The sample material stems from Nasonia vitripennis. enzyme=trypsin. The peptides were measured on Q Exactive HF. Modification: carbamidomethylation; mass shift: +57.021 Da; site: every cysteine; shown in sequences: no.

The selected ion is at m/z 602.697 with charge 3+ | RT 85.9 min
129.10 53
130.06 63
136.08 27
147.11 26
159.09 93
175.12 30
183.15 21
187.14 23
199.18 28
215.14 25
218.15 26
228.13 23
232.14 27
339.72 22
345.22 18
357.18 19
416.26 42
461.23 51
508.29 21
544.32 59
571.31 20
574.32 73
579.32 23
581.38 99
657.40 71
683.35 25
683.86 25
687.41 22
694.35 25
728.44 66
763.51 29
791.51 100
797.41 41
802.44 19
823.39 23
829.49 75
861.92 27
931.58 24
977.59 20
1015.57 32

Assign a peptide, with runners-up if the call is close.
RLPTLPLWTALQALGR
P(correct): 0.99
Other contenders: none

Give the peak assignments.
159.09 = imm(W), 175.12 = y1, 187.14 = TL-CO internal, 215.14 = TL internal, 232.14 = y2, 339.72 = b6^2, 345.22 = y3, 416.26 = y4, 508.29 = y9^2, 544.32 = y5, 581.38 = b5, 657.40 = y6, 687.41 = b12-NH3^2, 728.44 = y7, 763.51 = a7, 791.51 = b7, 829.49 = y8, 977.59 = b8, 1015.57 = y9

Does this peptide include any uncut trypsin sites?
Yes, 1: after R1.

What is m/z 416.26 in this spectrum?
The ion at m/z 416.26 is y4, corresponding to the last 4 residues (ALGR), charge 1+.

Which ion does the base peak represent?
The peak at m/z 791.51 is the ion b7, which here means the first 7 residues (RLPTLPL), charge 1+.